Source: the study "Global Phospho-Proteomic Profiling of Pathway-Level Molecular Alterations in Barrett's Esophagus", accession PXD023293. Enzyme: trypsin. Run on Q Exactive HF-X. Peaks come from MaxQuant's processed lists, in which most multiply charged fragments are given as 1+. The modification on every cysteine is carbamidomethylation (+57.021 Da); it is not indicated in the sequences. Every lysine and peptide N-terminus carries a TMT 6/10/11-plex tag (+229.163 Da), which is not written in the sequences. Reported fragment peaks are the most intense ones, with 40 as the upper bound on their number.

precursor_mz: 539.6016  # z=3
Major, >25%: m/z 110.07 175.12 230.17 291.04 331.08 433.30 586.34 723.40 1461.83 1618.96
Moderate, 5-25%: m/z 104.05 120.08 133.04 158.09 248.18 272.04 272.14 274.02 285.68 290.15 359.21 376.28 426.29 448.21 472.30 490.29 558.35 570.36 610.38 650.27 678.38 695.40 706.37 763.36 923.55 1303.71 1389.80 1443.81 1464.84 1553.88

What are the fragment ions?
- 104.05: immonium M
- 110.07: immonium H
- 158.09: y1-17
- 175.12: y1
- 230.17: tag ion
- 272.14: y2-18
- 290.15: y2
- 359.21: b1
- 448.21: y4
- 472.30: b2
- 558.35: a3
- 586.34: b3
- 650.27: y6
- 695.40: a4
- 706.37: b4-17
- 723.40: b4
- 763.36: y7

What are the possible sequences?
- ELNHMLSDTGN(deam)R - very likely

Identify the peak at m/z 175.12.
The signal at m/z 175.12 corresponds to y1, namely the last residue (R), charge 1+.